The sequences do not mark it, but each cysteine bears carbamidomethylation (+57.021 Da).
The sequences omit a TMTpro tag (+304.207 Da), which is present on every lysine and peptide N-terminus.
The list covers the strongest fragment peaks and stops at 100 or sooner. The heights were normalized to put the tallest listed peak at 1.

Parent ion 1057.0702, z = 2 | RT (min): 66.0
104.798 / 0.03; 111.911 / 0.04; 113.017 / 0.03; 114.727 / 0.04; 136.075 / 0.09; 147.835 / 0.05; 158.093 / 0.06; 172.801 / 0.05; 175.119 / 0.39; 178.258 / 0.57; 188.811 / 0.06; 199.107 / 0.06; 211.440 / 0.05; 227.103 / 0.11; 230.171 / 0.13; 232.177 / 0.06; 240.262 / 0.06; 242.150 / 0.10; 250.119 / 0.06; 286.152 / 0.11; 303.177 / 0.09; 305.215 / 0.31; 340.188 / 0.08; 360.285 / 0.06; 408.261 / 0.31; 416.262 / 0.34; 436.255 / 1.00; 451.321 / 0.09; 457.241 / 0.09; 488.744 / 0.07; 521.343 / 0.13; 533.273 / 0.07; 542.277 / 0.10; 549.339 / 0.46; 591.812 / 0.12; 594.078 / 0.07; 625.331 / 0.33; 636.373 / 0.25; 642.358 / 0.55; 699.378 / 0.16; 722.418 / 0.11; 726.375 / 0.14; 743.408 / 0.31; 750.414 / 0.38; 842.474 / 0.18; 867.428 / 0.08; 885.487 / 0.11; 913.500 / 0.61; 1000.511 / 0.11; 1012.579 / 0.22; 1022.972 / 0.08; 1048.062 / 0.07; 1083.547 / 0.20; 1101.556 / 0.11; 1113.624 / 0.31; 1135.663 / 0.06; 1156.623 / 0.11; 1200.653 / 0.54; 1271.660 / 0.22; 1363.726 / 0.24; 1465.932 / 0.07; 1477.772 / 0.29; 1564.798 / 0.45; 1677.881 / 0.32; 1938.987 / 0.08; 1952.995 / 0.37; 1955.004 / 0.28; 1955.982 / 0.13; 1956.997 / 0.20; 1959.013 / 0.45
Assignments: 175.12: y1 | 303.18: y2 | 416.26: y3 | 642.36: y5 | 743.41: y6 | 842.47: y7 | 1012.58: y9 | 1113.62: y10 | 1200.65: y11 | 1363.73: y12 | 1477.77: y13 | 1564.80: y14 | 1677.88: y15 | 436.26: b1 | 549.34: b2 | 636.37: b3 | 750.41: b4 | 1000.51: b6 | 1101.56: b7 | 1271.66: b9 | 158.09: y1-NH3 | 286.15: y2-NH3 | 625.33: y5-NH3 | 726.38: y6-NH3 | 1083.55: b7-H2O | 408.26: a1 | 521.34: a2 | 722.42: a4 | 1048.06: prec-H2O++ | 199.11: internal TP | 227.10: internal PE | 242.15: internal IQ | 340.19: internal PEI | 136.08: Y immonium | 305.22: cleaved tag
Possible sequences:
* MLSNYSTVAVTPEIQR (firm)
Modified residues: only the fixed ones | Precursor error: +2.3 ppm | Explained intensity: 66% | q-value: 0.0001 | Protein's organism: Mus musculus

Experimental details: Organism: Mus musculus. Conditions of this sample: material: heart. The proteins were cleaved with trypsin. Fragment spectra were generated by HCD and measured on Orbitrap Fusion Lumos.